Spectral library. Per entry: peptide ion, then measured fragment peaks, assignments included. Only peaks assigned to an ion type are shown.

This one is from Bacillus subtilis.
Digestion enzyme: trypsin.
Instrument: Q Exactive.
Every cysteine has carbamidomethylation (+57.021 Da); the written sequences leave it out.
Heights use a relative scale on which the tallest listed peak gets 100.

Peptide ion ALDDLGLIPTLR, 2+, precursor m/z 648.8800
157.13 60 a2
175.12 17 y1
185.13 27 b2
201.12 32 internal LD-CO
227.17 5 internal LI
229.12 16 internal LD
288.20 6 y2
300.16 16 b3
415.18 29 b4
469.27 5 y4-NH3
486.30 79 y4
585.28 17 b6
599.38 37 y5
712.46 19 y6
769.49 100 y7
1112.63 41 y10
Estimated confidence: 99%